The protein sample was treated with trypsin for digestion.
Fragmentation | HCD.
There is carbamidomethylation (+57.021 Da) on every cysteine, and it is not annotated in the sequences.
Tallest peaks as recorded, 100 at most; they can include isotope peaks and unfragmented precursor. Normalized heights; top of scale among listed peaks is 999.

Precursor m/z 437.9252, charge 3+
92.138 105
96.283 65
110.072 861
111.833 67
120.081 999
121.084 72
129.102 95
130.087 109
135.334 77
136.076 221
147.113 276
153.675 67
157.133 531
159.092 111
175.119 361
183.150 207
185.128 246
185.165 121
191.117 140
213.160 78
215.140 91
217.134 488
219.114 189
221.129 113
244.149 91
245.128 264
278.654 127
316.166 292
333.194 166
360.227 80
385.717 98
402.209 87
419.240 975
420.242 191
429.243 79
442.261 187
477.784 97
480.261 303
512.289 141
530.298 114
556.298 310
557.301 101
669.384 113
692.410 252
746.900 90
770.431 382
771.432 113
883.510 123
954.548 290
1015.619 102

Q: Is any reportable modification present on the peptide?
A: No modifications to list.

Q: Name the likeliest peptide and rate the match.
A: LPFAITLHPFR 0.99

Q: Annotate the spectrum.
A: 175.119 y1; 419.240 y3; 556.298 y4; 278.654 y4 2+; 669.384 y5; 770.431 y6; 385.717 y6 2+; 883.510 y7; 442.261 y7 2+; 954.548 y8; 477.784 y8 2+; 429.243 b4; 402.209 y3-NH3; 183.150 a2; 157.133 AI-CO internal; 185.128 AI internal; 191.117 FA-CO internal; 215.140 IT internal; 217.134 PF-CO internal; 219.114 FA internal; 245.128 PF internal; 316.166 PFA internal; 530.298 PFAIT internal; 110.072 Imm-H; 120.081 Imm-F; 121.084 Imm-F isotope; 420.242 y3 isotope; 557.301 y4 isotope; 771.432 y6 isotope